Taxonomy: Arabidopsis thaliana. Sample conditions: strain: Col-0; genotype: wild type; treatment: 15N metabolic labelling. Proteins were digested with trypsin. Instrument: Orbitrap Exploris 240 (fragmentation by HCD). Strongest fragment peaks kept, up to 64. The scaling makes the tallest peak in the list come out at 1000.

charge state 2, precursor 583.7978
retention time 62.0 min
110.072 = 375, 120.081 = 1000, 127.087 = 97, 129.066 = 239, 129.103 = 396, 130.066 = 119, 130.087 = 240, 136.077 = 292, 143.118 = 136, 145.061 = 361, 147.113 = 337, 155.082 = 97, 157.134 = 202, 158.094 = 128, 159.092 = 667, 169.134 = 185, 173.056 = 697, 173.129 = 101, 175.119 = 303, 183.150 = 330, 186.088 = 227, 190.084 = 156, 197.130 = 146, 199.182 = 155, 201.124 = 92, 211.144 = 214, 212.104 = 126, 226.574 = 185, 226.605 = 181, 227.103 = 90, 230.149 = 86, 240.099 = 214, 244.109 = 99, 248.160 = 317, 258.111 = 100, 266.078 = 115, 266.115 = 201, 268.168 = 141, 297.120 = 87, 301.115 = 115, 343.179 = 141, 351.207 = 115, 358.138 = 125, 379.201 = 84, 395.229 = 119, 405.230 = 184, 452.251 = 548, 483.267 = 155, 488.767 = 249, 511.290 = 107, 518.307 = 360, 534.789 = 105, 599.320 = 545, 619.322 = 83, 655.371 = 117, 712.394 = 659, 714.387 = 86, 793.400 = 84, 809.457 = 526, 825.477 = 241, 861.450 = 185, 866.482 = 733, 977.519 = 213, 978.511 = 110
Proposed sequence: (carb)-EQGPLFGFTK
Estimated probability: 0.90
Modified residues: carbamylation on the N-terminus
Chemical formula: C54H79N13O16
Calculated monoisotopic mass: 1165.5768 Da
Intensity explained: 53%
Cleavages seen: 8 of 9
Observed mass: 1165.581 Da
Stretches of unproven order: P4-L5
Fragment ions: 120.081 = F immonium, 127.087 = int(GP-CO), 129.103 = y1-H2O, 130.087 = y1-NH3, 145.061 = a1, 147.113 = y1, 155.082 = int(GP), 158.094 = int(QG-CO), 173.056 = b1, 183.150 = int(PL-CO), 186.088 = int(QG), 211.144 = int(PL), 230.149 = y2-H2O, 248.160 = y2, 268.168 = int(GPL), 301.115 = b2, 358.138 = b3, 395.229 = y3, 405.230 = y7++, 452.251 = y4, 488.767 = y9-H2O++, 599.320 = y5, 809.457 = y7, 866.482 = y8, 977.519 = y9-NH3